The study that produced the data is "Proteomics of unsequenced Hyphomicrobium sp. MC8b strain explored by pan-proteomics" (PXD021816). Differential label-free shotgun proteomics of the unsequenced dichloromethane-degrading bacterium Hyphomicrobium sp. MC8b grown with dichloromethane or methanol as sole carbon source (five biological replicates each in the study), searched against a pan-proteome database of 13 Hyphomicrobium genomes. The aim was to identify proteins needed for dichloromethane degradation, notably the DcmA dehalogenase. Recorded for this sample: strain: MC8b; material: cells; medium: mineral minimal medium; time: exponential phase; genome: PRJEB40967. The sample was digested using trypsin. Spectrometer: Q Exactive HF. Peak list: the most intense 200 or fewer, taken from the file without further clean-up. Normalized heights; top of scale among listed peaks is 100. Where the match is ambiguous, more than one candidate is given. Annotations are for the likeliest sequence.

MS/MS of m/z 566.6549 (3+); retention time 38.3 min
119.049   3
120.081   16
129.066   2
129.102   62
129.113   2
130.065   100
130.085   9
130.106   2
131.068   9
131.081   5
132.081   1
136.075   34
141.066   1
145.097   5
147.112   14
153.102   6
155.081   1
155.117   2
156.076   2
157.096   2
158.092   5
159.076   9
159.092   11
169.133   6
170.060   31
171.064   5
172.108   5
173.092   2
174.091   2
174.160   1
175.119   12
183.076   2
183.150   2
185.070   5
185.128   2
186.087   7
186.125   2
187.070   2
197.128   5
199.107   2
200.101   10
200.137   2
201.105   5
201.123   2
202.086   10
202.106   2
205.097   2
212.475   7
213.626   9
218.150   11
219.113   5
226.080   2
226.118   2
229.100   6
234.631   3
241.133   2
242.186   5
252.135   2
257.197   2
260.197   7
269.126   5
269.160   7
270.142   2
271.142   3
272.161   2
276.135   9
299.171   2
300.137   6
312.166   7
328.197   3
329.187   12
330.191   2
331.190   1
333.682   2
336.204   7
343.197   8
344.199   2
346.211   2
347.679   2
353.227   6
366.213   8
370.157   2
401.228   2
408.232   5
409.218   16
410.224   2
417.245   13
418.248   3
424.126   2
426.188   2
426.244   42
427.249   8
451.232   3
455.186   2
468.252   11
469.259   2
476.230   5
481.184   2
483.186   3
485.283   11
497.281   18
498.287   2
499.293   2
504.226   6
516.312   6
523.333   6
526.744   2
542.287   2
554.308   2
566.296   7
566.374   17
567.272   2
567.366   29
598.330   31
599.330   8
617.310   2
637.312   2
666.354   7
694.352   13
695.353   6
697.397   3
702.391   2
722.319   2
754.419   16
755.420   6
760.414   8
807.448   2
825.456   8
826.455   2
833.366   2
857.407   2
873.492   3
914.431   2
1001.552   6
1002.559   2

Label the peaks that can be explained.
F immonium = 120.081 | b2(2+) = 129.102 | R immonium = 129.113 | y1-NH3 = 158.092 | y1 = 175.119 | y4(2+) = 213.626 | b4-NH3(2+) = 234.631 | int. PPG = 252.135 | b2 = 257.197 | int. TAP = 270.142 | int. VTA = 272.161 | int. AGF = 276.135 | int. PMA = 300.137 | y3-NH3 = 312.166 | y4-H2O = 408.232 | y4-NH3 = 409.218 | y4-NH3 M+1 = 410.224 | y4 = 426.244 | y4 M+1 = 427.249 | y5 = 497.281 | y5 M+1 = 498.287 | int. PMAGF = 504.226 | y6 = 598.330 | y6 M+1 = 599.330 | int. PMAGFI = 617.310 | y7 = 697.397 | y8 = 754.419 | y8 M+1 = 755.420 | b7 = 760.414 | y9-H2O = 807.448 | y9 = 825.456 | y9 M+1 = 826.455 | b8 = 873.492 | b10 = 1001.552 | b10 M+1 = 1002.559

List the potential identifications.
KKPMAGFIAGVTAPPGR
Match probability: 0.99

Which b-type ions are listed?
b2, b7, b8 and b10.

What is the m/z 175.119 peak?
Peak m/z 175.119 -> y1: the last residue (R), charge 1+.

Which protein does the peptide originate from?
Succinate--CoA ligase [ADP-forming] subunit alpha (sucD, A0A1I7NSG6, Hyphomicrobium facile), residues 236 to 252.

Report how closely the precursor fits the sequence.
Calculation gives m/z 566.6555, hence an error of -1.1 ppm.